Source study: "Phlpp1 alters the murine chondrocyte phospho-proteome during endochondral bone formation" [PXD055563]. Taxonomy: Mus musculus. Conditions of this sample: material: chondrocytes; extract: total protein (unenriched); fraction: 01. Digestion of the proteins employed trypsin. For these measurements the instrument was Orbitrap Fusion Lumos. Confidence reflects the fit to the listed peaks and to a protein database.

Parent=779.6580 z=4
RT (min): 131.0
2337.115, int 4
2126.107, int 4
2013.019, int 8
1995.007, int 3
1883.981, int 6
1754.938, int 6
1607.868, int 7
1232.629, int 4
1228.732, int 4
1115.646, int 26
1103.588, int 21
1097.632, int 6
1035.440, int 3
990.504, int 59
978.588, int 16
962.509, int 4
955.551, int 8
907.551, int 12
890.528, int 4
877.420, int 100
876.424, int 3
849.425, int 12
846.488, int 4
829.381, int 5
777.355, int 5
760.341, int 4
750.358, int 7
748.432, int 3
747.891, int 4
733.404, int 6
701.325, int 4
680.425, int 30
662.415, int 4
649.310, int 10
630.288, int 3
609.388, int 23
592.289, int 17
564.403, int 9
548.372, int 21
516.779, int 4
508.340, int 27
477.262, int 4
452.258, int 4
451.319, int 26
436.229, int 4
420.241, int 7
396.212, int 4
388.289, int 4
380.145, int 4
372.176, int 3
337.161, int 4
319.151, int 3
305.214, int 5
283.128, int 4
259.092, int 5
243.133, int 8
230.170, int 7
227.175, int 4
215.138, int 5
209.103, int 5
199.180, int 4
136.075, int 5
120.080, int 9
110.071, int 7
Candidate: (+304.21)-DGN(+0.98)GEVLLEEFSEYIHAQVATGK(+304.21)
Confidence: 99%
Modified residues: a TMTpro tag on the N-terminus, deamidation on N3 and a TMTpro tag on K23 | Elemental formula: C126[13C]14H217N29[15N]4O46 | Calculated monoisotopic mass: 3114.6007 Da | Explained intensity: 82% | Bond coverage: 19 of 22 | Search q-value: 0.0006 | Source protein: Peptidyl-prolyl cis-trans isomerase FKBP9 (Fkbp9, Q9Z247) | Species: Mus musculus | Neutral mass: 3114.603 Da | Stretches of unproven order: E5-V6, S12-Y14
Ion assignments: 110.071 -> immonium H; 120.080 -> immonium F; 136.075 -> immonium Y; 199.180 -> internal LL-CO; 209.103 -> internal HA; 215.138 -> internal LE-CO; 227.175 -> internal LL; 243.133 -> internal LE; 259.092 -> internal EE; 305.214 -> cleaved tag; 337.161 -> internal HAQ; 372.176 -> internal LEE; 380.145 -> internal SEY; 420.241 -> b1; 436.229 -> internal HAQV; 451.319 -> y1; 477.262 -> b2; 508.340 -> y2; 592.289 -> b3; 609.388 -> y3; 649.310 -> b4; 662.415 -> y4-H2O; 680.425 -> y4; 760.341 -> b5-H2O; 849.425 -> a6; 877.420 -> b6; 890.528 -> y6-NH3; 907.551 -> y6; 962.509 -> a7; 978.588 -> y7; 990.504 -> b7; 1097.632 -> y8-H2O; 1103.588 -> b8; 1115.646 -> y8; 1228.732 -> y9; 1232.629 -> b9; 1607.868 -> y12; 1754.938 -> y13; 1883.981 -> y14; 1995.007 -> y15-H2O; 2013.019 -> y15; 2126.107 -> y16; 2337.115 -> b18